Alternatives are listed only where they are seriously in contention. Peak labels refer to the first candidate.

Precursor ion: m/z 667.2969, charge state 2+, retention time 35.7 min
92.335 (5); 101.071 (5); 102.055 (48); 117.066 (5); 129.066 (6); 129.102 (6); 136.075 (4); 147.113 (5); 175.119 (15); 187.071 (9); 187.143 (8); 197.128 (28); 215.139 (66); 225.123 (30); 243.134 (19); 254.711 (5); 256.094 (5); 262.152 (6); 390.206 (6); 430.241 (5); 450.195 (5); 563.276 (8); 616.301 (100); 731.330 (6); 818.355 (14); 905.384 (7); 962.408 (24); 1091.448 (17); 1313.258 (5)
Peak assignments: 175.12 y1 +R | 262.15 y2 +S | 390.21 y3 +Q | 616.30 y5 +PE | 731.33 y6 +D | 818.36 y7 +S | 905.38 y8 +S | 962.41 y9 +G | 1091.45 y10 +E | 243.13 b2 +EL | 225.12 b2-H2O | 102.06 a1 | 215.14 a2 | 187.07 int(EG) | 101.07 immonium Q
First choice: ELEGSSDPEQSR, probability 99%
Molecular formula: C52H84N16O25
Calculated mass: 1332.5794 Da
Intensity explained: 79%
Bond coverage: 9 of 11
From protein: Desmoplakin-A (dspa, A0A8M2BID5)
Location: 767-778

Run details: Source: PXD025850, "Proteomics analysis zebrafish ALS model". Organism: Danio rerio. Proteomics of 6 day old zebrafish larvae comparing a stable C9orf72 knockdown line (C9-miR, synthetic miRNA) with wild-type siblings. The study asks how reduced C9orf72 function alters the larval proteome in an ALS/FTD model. Conditions of this sample: material: whole larvae; time: 6 days post fertilization. The digest was prepared with trypsin. Analysis was carried out on Q Exactive.